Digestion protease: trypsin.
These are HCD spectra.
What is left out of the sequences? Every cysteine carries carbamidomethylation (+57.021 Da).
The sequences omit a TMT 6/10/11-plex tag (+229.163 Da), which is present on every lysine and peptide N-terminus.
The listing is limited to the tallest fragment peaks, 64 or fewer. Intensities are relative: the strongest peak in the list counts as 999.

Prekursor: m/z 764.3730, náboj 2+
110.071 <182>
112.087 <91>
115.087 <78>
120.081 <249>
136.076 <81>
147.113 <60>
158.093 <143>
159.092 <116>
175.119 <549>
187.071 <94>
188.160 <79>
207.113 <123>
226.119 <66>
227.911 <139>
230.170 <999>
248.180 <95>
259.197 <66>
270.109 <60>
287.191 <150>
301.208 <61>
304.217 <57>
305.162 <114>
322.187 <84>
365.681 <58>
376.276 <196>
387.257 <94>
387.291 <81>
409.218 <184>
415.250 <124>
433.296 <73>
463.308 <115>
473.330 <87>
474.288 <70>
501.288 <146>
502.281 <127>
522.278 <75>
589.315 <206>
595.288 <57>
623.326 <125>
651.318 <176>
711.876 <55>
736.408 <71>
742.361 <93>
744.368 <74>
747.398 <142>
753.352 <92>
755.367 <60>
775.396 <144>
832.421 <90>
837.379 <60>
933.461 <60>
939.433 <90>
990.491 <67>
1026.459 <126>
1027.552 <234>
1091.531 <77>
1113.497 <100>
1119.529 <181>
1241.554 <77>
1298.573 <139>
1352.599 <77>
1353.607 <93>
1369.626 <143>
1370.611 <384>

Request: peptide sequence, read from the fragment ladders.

The precursor is at m/z 764.3730, its charge is 2+, and its neutral mass is 1526.731 Da.

Beginning at water plus a proton (19.018), read the y ions from the C-terminus:
y1 175.119: +156.101 = R
y2 322.187: +147.068 = F
y3 409.218: +87.031 = S
y 595.288: +186.070 = a mass that would fit W, or A + D, or E + G
y 753.352: +158.064 = a mass that would fit A + S, or G + T
y 939.433: +186.081 = W
y 1026.459: +87.026 = S
y 1113.497: +87.038 = S
y 1241.554: +128.057 = Q
MH+ - last y ion: 286.18 = G with the terminal +229.16

b ions in order from the N-terminus, measured from a proton (1.007):
b1 287.191: +286.184 = G with the terminal +229.16
b2 415.250: +128.059 = Q
b3 502.281: +87.031 = S
b4 589.315: +87.034 = S
b5 775.396: +186.081 = W
b6 832.421: +57.025 = G
b7 933.461: +101.040 = T
b8 990.491: +57.030 = G
b9 1119.529: +129.038 = E
Last b ion to whole peptide (MH+, less water): 390.20 = a gap, left open

For the matched peptide, GQSSWGTGESFR, the calculated mass is 1526.732 Da.

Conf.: 99%
Fragment matches:
112.09 Imm-R-NH3
120.08 Imm-F
158.09 y_1-NH3
159.09 Imm-W
175.12 y_1
187.07 GE internal
230.17 tag ion
259.20 a_1
287.19 b_1
305.16 y_2-NH3
322.19 y_2
387.26 a_2
409.22 y_3
415.25 b_2
474.29 a_3
502.28 b_3
589.32 b_4
595.29 y_5
747.40 a_5
753.35 y_7
755.37 precursor-H2O^2+
775.40 b_5
832.42 b_6
933.46 b_7
939.43 y_8
990.49 b_8
1026.46 y_9
1091.53 a_9
1113.50 y_10
1119.53 b_9
1241.55 y_11